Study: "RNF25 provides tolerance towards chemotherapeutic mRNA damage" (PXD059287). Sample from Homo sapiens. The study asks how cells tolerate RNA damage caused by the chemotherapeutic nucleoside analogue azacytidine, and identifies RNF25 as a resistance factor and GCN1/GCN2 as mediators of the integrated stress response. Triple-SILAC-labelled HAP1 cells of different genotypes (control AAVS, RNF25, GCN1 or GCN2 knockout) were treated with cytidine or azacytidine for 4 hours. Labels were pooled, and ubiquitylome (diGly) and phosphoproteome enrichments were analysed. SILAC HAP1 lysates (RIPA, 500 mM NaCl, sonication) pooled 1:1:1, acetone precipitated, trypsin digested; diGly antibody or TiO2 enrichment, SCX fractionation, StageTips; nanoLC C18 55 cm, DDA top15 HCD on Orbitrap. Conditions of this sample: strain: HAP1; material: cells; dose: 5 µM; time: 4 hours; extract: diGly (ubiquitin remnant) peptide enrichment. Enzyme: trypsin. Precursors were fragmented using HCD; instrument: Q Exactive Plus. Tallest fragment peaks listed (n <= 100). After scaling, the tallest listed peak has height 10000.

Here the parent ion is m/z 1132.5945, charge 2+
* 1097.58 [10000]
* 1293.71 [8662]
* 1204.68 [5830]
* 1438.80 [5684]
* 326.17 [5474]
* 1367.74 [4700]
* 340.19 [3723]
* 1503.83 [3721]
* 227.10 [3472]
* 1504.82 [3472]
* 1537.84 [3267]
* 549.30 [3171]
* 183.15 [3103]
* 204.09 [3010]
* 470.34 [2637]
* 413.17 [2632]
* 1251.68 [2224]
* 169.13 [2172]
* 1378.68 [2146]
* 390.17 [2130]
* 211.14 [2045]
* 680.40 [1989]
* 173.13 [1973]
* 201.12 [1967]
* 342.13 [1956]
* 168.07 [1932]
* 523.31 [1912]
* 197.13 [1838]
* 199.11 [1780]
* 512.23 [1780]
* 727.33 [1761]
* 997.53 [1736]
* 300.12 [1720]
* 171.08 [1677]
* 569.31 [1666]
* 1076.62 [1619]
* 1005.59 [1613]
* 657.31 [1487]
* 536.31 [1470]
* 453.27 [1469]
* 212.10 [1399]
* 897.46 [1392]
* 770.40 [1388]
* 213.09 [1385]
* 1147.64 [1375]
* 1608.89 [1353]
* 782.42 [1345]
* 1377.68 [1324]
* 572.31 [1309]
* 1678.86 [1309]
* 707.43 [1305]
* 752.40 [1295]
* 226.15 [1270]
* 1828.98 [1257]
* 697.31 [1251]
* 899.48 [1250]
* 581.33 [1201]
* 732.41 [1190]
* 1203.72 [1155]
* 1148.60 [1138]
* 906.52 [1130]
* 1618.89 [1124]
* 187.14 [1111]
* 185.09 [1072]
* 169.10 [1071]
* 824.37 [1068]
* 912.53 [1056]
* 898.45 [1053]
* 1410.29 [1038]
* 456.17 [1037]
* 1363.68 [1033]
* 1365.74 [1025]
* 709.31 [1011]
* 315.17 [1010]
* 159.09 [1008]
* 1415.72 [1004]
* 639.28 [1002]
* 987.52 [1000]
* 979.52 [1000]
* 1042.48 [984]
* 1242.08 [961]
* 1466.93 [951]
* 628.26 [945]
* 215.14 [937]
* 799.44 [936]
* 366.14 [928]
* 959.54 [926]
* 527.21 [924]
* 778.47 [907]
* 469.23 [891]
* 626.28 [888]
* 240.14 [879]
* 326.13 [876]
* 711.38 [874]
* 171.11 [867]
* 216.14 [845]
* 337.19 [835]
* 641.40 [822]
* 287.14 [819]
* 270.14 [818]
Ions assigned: 173.13 is a2, 201.12 is b2, 315.17 is b3, 342.13 is internal PDE, 413.17 is internal PDEA, 456.17 is internal NPDE, 512.23 is internal PDEAV, 523.31 is y5, 707.43 is y7, 709.31 is b7-H2O, 711.38 is y15-NH3^2, 727.33 is b7, 778.47 is y8, 906.52 is y9, 1005.59 is y10, 1042.48 is b10-H2O, 1076.62 is y11, 1204.68 is y13, 1367.74 is y14, 1438.80 is y15, 1537.84 is y16, 1608.89 is y17
Possible peptides:
1) SINPDEAVAYGAAVQAAILSGDK(+4.03) (prob. 99%)
Modified residues: a SILAC label on K23 | Chemical formula: C98H154[2H]4N26O35 | Calculated monoisotopic mass: 2263.1634 Da | Precursor error: +4.9 ppm | Bonds covered: 13 of 22 | Source protein: Heat shock cognate 71 kDa protein (HSPA8, P11142) | Neutral mass: 2263.174 Da | Stretches of unproven order: S1-I2, P4-E6, G11-A12, A17-I18, L19-K23